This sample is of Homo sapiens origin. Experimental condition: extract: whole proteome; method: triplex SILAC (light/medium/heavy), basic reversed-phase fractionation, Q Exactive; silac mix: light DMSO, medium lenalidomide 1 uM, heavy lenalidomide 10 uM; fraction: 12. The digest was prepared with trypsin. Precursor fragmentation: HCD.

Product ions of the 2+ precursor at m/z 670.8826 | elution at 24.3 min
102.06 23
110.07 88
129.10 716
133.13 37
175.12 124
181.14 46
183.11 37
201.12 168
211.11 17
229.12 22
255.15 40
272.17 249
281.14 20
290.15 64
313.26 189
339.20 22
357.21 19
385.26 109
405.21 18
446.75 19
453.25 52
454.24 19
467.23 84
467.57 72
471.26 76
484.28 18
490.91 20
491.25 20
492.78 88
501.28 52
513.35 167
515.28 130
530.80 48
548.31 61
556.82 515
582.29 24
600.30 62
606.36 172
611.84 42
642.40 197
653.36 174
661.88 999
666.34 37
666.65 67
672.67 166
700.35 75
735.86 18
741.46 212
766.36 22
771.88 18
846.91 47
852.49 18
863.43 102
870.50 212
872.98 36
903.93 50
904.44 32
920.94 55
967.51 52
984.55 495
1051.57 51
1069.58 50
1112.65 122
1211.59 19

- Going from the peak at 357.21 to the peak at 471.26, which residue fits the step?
  That is a gap of 114.05, so it matches asparagine (N) (residue mass 114.04).

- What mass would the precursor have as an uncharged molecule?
  1339.751 Da, calculated as (m/z − 1.00728) × 2.

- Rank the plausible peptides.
  EVKNEVEKLPR (prob. 99%)

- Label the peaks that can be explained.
  y1 (175.12); y2 (272.17); y3 (385.26); y4 (513.35); y5 (642.40); y6 (741.46); y7 (870.50); y8 (984.55); y8^2 (492.78); y9 (1112.65); y9^2 (556.82); y10^2 (606.36); b2 (229.12); b3 (357.21); b4 (471.26); b5 (600.30); b9 (1069.58); y2-17 (255.15); y7-18 (852.49); y9-17^2 (548.31); b2-18 (211.11); b3-18 (339.20); b4-18 (453.25); b5-18 (582.29); b9-18 (1051.57); a1 (102.06); a2 (201.12); prec-18^2 (661.88)

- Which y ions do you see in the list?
  y1, y2, y3, y4, y5, y6, y7, y8, y9 and y10.

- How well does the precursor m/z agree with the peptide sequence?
  Compared with the calculated m/z (670.8803), the error amounts to +3.5 ppm.